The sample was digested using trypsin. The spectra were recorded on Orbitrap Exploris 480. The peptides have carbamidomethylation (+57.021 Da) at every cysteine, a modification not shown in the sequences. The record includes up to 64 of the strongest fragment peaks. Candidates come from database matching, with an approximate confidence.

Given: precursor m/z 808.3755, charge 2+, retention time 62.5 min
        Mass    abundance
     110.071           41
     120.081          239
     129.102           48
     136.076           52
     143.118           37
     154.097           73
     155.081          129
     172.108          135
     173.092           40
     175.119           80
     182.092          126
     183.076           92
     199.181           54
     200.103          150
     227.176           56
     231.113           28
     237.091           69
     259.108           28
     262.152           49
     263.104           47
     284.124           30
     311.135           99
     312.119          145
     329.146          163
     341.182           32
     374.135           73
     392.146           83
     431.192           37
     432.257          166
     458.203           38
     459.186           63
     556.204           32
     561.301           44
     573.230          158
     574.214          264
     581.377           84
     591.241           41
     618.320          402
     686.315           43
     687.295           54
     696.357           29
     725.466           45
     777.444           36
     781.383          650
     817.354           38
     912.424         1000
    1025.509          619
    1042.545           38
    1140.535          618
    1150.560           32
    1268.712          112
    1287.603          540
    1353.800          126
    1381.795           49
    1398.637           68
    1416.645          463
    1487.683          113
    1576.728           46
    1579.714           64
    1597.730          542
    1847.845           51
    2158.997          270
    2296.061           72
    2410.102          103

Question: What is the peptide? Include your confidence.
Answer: QAEFDIMYGEGISR
Chance of being right: 99%

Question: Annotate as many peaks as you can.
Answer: 175.119 (y_1); 262.152 (y_2); 432.257 (y_4); 561.301 (y_5); 618.320 (y_6); 781.383 (y_7); 912.424 (y_8); 1025.509 (y_9); 1140.535 (y_10); 1287.603 (y_11); 1416.645 (y_12); 1487.683 (y_13); 200.103 (b_2); 329.146 (b_3); 591.241 (b_5); 1398.637 (y_12-H2O); 182.092 (b_2-H2O); 183.076 (b_2-NH3); 311.135 (b_3-H2O); 312.119 (b_3-NH3); 458.203 (b_4-H2O); 459.186 (b_4-NH3); 573.230 (b_5-H2O); 574.214 (b_5-NH3); 686.315 (b_6-H2O); 687.295 (b_6-NH3); 817.354 (b_7-H2O); 172.108 (a_2); 263.104 (FD internal); 374.135 (EFD-H2O internal); 392.146 (EFD internal); 120.081 (immonium F); 136.076 (immonium Y)